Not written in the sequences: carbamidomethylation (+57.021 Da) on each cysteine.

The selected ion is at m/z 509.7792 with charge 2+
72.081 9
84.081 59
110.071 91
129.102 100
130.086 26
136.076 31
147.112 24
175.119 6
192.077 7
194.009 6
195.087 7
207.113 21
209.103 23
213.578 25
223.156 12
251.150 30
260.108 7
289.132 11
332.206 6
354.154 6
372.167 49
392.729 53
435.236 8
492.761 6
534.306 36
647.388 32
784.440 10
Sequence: YAHIVCKK
Confidence: 99%
Other contenders: nothing close
Explained intensity: 91%
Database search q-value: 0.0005
Source protein: Small ribosomal subunit protein uS13 (DPMN_152535, A0A9D4FJ26)
Protein positions: 40-47
Species: Dreissena polymorpha
Stretches of unproven order: Y1-A2, C6-K7
Matched peaks: y1-H2O at 129.102, Imm-H at 110.071, Imm-K-NH3 at 84.081, y6++ at 392.729, b3 at 372.167, y4 at 534.306, y5 at 647.388, Imm-Y at 136.076, int. HI at 251.150, y1-NH3 at 130.086, y1 at 147.112, int. AH at 209.103, a2 at 207.113, int. HI-CO at 223.156, int. CK at 289.132, y6 at 784.440, Imm-V at 72.081, y3 at 435.236, int. VC at 260.108, b3-H2O at 354.154

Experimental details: The sample originates from Dreissena polymorpha. Protein cleavage by trypsin. MS instrument: Q Exactive.